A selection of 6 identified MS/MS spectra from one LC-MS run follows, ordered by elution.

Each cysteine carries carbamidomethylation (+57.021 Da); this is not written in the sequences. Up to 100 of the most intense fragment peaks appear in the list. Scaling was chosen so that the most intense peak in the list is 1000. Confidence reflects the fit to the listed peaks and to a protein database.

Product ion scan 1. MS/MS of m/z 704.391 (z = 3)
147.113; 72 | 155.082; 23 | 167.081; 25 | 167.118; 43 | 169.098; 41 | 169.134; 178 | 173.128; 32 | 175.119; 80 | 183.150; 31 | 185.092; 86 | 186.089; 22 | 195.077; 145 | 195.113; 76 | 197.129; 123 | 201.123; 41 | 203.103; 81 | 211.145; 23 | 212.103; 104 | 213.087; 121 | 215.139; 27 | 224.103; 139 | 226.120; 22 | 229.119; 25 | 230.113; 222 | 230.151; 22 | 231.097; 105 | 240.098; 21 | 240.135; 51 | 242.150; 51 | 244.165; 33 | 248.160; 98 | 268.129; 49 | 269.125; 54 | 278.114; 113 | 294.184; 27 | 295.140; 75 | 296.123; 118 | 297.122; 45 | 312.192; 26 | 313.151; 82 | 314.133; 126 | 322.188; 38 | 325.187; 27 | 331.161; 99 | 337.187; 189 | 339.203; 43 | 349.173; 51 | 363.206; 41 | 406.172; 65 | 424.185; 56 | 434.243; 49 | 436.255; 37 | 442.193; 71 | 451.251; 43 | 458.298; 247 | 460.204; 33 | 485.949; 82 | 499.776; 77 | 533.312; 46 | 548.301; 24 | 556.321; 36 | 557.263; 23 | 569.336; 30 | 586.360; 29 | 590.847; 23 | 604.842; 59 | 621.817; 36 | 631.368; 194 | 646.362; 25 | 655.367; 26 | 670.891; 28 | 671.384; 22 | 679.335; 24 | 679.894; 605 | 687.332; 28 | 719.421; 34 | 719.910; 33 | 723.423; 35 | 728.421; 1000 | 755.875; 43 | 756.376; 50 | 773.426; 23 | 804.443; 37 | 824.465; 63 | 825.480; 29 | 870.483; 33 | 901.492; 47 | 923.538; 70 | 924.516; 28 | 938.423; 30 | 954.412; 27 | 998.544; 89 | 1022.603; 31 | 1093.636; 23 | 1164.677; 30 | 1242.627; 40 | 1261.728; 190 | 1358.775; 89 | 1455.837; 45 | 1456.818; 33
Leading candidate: ETTQPVPPPAAVVTHQPITK, 99%
Modified residues: none | Theoretical neutral mass: 2110.1423 Da | Protein match: SH3 domain-containing protein (eps-8, A0A4V6M3U0) | Taxon: Caenorhabditis elegans
Explained peaks:
| m/z | ion |
|---|---|
| 147.113 | y1 |
| 248.160 | y2 |
| 458.298 | y4 |
| 586.360 | y5 |
| 723.423 | y6 |
| 824.465 | y7 |
| 923.538 | y8 |
| 1022.603 | y9 |
| 1093.636 | y10 |
| 1164.677 | y11 |
| 1261.728 | y12 |
| 631.368 | y12++ |
| 1358.775 | y13 |
| 679.894 | y13++ |
| 1455.837 | y14 |
| 728.421 | y14++ |
| 231.097 | b2 |
| 460.204 | b4 |
| 557.263 | b5 |
| 230.151 | y2-H2O |
| 569.336 | y5-NH3 |
| 670.891 | y13-H2O++ |
| 671.384 | y13-NH3++ |
| 719.421 | y14-H2O++ |
| 719.910 | y14-NH3++ |
| 213.087 | b2-H2O |
| 314.133 | b3-H2O |
| 442.193 | b4-H2O |
| 203.103 | a2 |
| 167.118 | int. PP-CO |
| 169.098 | int. PA |
| 169.134 | int. PV-CO |
| 173.128 | int. VT-CO |
| 183.150 | int. PI-CO |
| 195.113 | int. PP |
| 197.129 | int. PV |
| 201.123 | int. VT |
| 211.145 | int. PI |
| 212.103 | int. TQ-H2O |
| 215.139 | int. IT |
| 226.120 | int. QP |
| 230.113 | int. TQ |
| 240.135 | int. PAA |
| 242.150 | int. AAV |
| 294.184 | int. PVP |
| 312.192 | int. PIT |
| 313.151 | int. TTQ-H2O |
| 325.187 | int. QPV |
| 331.161 | int. TTQ |
| 337.187 | int. PPAA |
| 339.203 | int. QPI |
| 363.206 | int. PPPA |
| 434.243 | int. PPPAA |
| 436.255 | int. PPAAV |
| 533.312 | int. PPPAAV |

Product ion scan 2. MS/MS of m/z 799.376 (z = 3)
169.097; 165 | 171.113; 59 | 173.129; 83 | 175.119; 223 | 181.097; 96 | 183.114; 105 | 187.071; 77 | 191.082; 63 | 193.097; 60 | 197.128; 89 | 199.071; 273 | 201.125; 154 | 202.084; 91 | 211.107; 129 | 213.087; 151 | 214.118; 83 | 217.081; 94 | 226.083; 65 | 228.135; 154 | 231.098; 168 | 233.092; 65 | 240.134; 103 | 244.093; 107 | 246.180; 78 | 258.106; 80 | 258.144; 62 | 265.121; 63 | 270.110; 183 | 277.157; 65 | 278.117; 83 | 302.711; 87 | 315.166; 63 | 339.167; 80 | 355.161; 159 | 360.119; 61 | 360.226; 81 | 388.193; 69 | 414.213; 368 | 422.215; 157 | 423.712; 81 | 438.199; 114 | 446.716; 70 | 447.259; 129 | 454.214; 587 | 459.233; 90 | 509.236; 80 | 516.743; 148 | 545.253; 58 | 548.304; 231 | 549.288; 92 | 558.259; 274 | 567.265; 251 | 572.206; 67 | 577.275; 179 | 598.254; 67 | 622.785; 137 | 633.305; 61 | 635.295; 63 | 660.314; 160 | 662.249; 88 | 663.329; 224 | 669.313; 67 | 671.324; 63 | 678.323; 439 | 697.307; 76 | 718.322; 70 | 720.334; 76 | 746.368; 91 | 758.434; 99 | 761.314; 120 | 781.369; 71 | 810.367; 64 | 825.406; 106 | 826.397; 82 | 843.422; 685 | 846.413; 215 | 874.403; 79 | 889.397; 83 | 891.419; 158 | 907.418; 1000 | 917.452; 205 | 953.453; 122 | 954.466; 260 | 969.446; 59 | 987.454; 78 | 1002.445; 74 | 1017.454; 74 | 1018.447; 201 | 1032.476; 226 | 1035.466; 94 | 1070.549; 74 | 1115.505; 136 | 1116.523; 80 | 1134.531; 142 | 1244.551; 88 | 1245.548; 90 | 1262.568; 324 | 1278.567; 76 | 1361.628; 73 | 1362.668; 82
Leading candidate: YLHYTPAADTEVQPM[Oxidation]DTSNVK, 99%
Modified residues: oxidation on M15 | Theoretical neutral mass: 2395.1002 Da | Protein match: 26S proteasome non-ATPase regulatory subunit 3 (rpn-3, Q04908) | Taxon: Caenorhabditis elegans
Explained peaks:
| m/z | ion |
|---|---|
| 246.180 | y2 |
| 360.226 | y3 |
| 447.259 | y4 |
| 548.304 | y5 |
| 663.329 | y6 |
| 810.367 | y7 |
| 907.418 | y8 |
| 454.214 | y8++ |
| 1035.466 | y9 |
| 1134.531 | y10 |
| 277.157 | b2 |
| 414.213 | b3 |
| 577.275 | b4 |
| 678.323 | b5 |
| 388.193 | b6++ |
| 846.413 | b7 |
| 423.712 | b7++ |
| 917.452 | b8 |
| 459.233 | b8++ |
| 1032.476 | b9 |
| 516.743 | b9++ |
| 567.265 | b10++ |
| 1262.568 | b11 |
| 1361.628 | b12 |
| 746.368 | y7-CH4SO |
| 843.422 | y8-CH4SO |
| 889.397 | y8-H2O |
| 422.215 | y8-CH4SO++ |
| 1017.454 | y9-H2O |
| 1018.447 | y9-NH3 |
| 509.236 | y9-H2O++ |
| 1070.549 | y10-CH4SO |
| 1116.523 | y10-H2O |
| 660.314 | b5-H2O |
| 1115.505 | b10-H2O |
| 558.259 | b10-H2O++ |
| 1244.551 | b11-H2O |
| 622.785 | b11-H2O++ |
| 169.097 | int. PA |
| 187.071 | int. AD |
| 199.071 | int. DT-H2O |
| 202.084 | int. SN |
| 213.087 | int. TE-H2O |
| 214.118 | int. NV |
| 217.081 | int. DT |
| 228.135 | int. VQ |
| 231.098 | int. TE |
| 240.134 | int. PAA |
| 258.106 | int. AAD |
| 355.161 | int. PAAD |
| 360.119 | int. PM[Oxidation]D |
| 662.249 | int. PM[Oxidation]DTSN |
| 1245.548 | b11-H2O M+1 |

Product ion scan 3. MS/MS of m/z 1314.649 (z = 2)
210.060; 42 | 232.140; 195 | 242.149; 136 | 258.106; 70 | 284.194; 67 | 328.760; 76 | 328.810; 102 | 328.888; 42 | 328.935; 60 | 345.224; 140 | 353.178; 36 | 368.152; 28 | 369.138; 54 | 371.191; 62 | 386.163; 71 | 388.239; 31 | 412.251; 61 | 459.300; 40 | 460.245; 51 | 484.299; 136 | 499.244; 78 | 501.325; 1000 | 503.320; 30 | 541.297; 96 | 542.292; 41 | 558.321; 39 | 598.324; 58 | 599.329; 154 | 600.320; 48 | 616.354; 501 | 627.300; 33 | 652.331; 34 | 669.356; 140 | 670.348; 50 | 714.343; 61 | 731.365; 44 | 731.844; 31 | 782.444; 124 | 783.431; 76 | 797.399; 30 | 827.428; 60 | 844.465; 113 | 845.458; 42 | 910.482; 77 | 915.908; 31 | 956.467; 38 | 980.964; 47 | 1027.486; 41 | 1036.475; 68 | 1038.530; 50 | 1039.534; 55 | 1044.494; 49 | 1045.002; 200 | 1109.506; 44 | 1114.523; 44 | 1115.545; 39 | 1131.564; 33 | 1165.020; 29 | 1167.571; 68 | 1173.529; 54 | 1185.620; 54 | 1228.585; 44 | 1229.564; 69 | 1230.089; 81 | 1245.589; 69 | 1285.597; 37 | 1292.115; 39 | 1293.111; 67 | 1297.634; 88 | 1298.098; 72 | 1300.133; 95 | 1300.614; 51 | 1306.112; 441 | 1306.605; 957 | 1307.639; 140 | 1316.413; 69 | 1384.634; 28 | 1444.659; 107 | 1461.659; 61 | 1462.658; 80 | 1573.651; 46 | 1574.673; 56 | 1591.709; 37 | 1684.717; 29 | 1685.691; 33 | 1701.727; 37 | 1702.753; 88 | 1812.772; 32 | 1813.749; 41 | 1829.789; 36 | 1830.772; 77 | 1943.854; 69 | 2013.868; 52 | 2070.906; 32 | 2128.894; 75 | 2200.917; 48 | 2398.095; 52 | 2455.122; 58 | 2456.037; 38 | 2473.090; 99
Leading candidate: AVIQEQLQQESENSAELDDIRGR, 99%
Modified residues: none | Theoretical neutral mass: 2627.2787 Da | Protein match: Myosin-11 (nmy-1, Q20641) | Taxon: Caenorhabditis elegans
Explained peaks:
| m/z | ion |
|---|---|
| 232.140 | y2 |
| 388.239 | y3 |
| 501.325 | y4 |
| 616.354 | y5 |
| 844.465 | y7 |
| 1131.564 | y10 |
| 1044.494 | y18++ |
| 284.194 | b3 |
| 412.251 | b4 |
| 541.297 | b5 |
| 669.356 | b6 |
| 782.444 | b7 |
| 910.482 | b8 |
| 484.299 | y4-NH3 |
| 599.329 | y5-NH3 |
| 714.343 | y6-NH3 |
| 827.428 | y7-NH3 |
| 956.467 | y8-NH3 |
| 1228.585 | y11-NH3 |
| 1444.659 | y13-NH3 |
| 652.331 | b6-NH3 |
| 1306.112 | p-NH3++ |
| 353.178 | int. IQE-H2O |
| 371.191 | int. IQE |
| 1306.605 | p-NH3++ M+1 |

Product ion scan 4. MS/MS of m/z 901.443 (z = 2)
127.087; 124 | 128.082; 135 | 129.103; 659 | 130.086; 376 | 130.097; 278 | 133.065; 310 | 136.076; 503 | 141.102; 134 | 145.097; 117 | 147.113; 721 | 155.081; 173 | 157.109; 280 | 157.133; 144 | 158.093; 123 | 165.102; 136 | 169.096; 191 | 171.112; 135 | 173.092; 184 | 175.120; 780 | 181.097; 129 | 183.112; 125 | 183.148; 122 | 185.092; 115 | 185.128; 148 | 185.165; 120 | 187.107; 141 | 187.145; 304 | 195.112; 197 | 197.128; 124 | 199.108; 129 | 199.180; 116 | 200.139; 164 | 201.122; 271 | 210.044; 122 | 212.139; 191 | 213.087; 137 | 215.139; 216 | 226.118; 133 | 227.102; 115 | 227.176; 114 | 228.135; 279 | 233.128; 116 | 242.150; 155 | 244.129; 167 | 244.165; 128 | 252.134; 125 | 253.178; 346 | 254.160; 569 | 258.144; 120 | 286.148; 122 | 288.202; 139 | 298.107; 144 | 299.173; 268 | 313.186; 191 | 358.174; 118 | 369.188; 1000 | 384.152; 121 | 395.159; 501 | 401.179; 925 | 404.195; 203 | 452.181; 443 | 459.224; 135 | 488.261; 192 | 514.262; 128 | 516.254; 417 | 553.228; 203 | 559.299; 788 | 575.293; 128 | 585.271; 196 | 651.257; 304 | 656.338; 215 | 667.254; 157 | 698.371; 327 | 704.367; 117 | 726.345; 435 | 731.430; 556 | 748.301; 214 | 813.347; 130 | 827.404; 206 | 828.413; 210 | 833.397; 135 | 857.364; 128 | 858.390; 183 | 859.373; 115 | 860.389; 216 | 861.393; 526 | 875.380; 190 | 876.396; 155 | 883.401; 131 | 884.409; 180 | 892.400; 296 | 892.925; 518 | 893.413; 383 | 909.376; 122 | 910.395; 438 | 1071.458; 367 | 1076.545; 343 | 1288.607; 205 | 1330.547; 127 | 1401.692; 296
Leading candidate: REDLPDTEDGMAILAR, 99%
Modified residues: none | Theoretical neutral mass: 1800.8676 Da | Protein match: V-type proton ATPase 21 kDa proteolipid subunit c'' (vha-4, G5EDB8) | Taxon: Caenorhabditis elegans
Explained peaks:
| m/z | ion |
|---|---|
| 175.120 | y1 |
| 731.430 | y7 |
| 1076.545 | y10 |
| 1288.607 | y12 |
| 1401.692 | y13 |
| 286.148 | b2 |
| 401.179 | b3 |
| 514.262 | b4 |
| 726.345 | b6 |
| 827.404 | b7 |
| 1071.458 | b9 |
| 1330.547 | b12 |
| 157.109 | y1-H2O |
| 158.093 | y1-NH3 |
| 384.152 | b3-NH3 |
| 892.925 | p-NH3++ |
| 828.413 | b7 M+1 |

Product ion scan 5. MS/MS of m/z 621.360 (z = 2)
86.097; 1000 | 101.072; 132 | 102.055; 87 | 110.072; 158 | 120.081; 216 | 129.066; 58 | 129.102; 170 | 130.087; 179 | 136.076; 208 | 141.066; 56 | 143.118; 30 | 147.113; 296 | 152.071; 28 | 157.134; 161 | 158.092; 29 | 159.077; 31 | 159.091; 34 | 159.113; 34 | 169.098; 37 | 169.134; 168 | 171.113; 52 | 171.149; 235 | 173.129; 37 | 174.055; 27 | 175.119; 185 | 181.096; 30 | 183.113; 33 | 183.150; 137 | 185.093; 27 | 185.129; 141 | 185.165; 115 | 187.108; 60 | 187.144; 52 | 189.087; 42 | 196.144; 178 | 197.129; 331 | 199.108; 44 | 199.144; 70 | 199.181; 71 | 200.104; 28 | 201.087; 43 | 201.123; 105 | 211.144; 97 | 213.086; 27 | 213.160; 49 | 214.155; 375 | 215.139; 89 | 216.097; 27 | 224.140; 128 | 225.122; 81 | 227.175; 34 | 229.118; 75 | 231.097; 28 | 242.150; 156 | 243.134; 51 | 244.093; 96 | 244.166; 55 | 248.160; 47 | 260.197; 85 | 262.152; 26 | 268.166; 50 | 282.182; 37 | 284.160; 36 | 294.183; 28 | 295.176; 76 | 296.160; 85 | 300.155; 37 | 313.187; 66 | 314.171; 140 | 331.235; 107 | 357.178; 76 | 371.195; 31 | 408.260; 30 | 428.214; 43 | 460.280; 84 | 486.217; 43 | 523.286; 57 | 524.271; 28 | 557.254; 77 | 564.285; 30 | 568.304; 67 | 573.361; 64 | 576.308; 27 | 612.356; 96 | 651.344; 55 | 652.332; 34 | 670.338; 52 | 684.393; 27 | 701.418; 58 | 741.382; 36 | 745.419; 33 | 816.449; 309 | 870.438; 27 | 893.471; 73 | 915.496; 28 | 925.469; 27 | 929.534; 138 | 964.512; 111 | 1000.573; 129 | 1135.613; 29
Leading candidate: QLALDQLEAIK, 99%
Modified residues: none | Theoretical neutral mass: 1240.7027 Da | Protein match: VWFA domain-containing protein (CELE_H02F09.3, O76602) | Taxon: Caenorhabditis elegans
Explained peaks:
| m/z | ion |
|---|---|
| 147.113 | y1 |
| 260.197 | y2 |
| 331.235 | y3 |
| 460.280 | y4 |
| 573.361 | y5 |
| 701.418 | y6 |
| 816.449 | y7 |
| 929.534 | y8 |
| 1000.573 | y9 |
| 242.150 | b2 |
| 313.187 | b3 |
| 129.102 | y1-H2O |
| 130.087 | y1-NH3 |
| 684.393 | y6-NH3 |
| 224.140 | b2-H2O |
| 225.122 | b2-NH3 |
| 295.176 | b3-H2O |
| 296.160 | b3-NH3 |
| 408.260 | b4-H2O |
| 523.286 | b5-H2O |
| 524.271 | b5-NH3 |
| 651.344 | b6-H2O |
| 652.332 | b6-NH3 |
| 893.471 | b8-H2O |
| 964.512 | b9-H2O |
| 101.072 | a1 |
| 214.155 | a2 |
| 612.356 | p-H2O++ |
| 157.134 | int. LA-CO |
| 185.129 | int. LA |
| 201.087 | int. EA |
| 201.123 | int. LD-CO |
| 215.139 | int. LE-CO |
| 216.097 | int. DQ-CO |
| 229.118 | int. LD |
| 243.134 | int. LE |
| 244.093 | int. DQ |
| 300.155 | int. ALD |
| 314.171 | int. LEA |
| 357.178 | int. LDQ |
| 371.195 | int. QLE |
| 428.214 | int. ALDQ |
| 486.217 | int. DQLE |
| 86.097 | imm L/I |
| 102.055 | imm E |

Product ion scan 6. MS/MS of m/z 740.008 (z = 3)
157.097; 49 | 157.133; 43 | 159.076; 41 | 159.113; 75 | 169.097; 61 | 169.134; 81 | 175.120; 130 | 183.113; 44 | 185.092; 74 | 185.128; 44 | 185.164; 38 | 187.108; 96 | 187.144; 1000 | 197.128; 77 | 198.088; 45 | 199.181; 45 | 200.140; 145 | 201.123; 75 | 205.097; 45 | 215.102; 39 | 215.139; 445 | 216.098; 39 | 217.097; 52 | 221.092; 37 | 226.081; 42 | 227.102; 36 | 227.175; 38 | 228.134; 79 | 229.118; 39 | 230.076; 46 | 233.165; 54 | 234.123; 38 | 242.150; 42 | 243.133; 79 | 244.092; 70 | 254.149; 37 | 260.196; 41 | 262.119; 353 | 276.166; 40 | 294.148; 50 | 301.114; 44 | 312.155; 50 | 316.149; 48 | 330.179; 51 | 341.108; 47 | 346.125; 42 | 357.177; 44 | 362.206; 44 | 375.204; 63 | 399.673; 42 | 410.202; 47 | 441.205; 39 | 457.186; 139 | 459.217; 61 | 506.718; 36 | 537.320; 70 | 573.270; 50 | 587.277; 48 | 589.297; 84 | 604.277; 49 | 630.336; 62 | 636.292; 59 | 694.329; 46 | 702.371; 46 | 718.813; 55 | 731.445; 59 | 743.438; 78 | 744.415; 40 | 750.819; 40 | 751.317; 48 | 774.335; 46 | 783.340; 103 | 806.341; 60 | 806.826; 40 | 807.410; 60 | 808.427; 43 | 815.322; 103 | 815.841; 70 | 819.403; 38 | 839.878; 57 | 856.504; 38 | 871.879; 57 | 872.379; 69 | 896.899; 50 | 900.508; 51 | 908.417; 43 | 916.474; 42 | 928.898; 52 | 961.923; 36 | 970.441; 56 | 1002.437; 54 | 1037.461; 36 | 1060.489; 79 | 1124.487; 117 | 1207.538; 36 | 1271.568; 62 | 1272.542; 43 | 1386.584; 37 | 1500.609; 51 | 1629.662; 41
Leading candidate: TLFNIENDFSEEEREAM[Oxidation]K, 99%
Modified residues: oxidation on M17 | Theoretical neutral mass: 2216.9896 Da | Protein match: Skp1-related protein (skr-3, G5EE67) | Taxon: Caenorhabditis elegans
Explained peaks:
| m/z | ion |
|---|---|
| 294.148 | y2 |
| 908.417 | y7 |
| 1037.461 | y8 |
| 1124.487 | y9 |
| 1271.568 | y10 |
| 636.292 | y10++ |
| 1386.584 | y11 |
| 1500.609 | y12 |
| 750.819 | y12++ |
| 1629.662 | y13 |
| 871.879 | y14++ |
| 928.898 | y15++ |
| 1002.437 | y16++ |
| 215.139 | b2 |
| 362.206 | b3 |
| 1060.489 | y9-CH4SO |
| 718.813 | y12-CH4SO++ |
| 806.341 | y13-H2O++ |
| 806.826 | y13-NH3++ |
| 839.878 | y14-CH4SO++ |
| 896.899 | y15-CH4SO++ |
| 970.441 | y16-CH4SO++ |
| 197.128 | b2-H2O |
| 459.217 | b4-NH3 |
| 187.144 | a2 |
| 346.125 | int. SEE |
| 357.177 | int. NIE |
| 375.204 | int. LFN |
| 751.317 | y12++ M+1 |
| 872.379 | y14++ M+1 |

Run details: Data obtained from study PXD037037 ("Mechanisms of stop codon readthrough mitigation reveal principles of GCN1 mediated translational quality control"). Species in the dataset: Caenorhabditis elegans and Homo sapiens. Digestion of the proteins employed trypsin. Run on Q Exactive HF, fragmented with HCD.